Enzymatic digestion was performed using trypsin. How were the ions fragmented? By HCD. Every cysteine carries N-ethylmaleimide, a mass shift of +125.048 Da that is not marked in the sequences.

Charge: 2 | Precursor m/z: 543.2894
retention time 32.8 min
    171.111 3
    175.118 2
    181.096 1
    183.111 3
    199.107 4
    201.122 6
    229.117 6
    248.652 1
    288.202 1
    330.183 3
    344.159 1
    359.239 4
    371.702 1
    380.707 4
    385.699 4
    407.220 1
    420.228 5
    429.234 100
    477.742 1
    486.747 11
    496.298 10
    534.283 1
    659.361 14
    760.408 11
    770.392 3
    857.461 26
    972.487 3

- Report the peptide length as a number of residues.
  Length: 9 residues.

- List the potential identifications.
  LDPTYHALR, probability 0.99

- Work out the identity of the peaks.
  171.111 -> internal-PT-CO; 175.118 -> y1; 181.096 -> internal-PT-H2O; 199.107 -> internal-PT; 201.122 -> a2; 229.117 -> b2; 248.652 -> y4(2+); 288.202 -> y2; 330.183 -> y5(2+); 359.239 -> y3; 371.702 -> y6-H2O(2+); 380.707 -> y6(2+); 420.228 -> y7-H2O(2+); 429.234 -> y7(2+); 477.742 -> y8-H2O(2+); 486.747 -> y8(2+); 496.298 -> y4; 534.283 -> parent-H2O(2+); 659.361 -> y5; 760.408 -> y6; 857.461 -> y7; 972.487 -> y8

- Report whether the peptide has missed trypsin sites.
  Count: 0.

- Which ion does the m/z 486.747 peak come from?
  It is y8(2+) at m/z 486.747: the last 8 residues (DPTYHALR), charge 2+.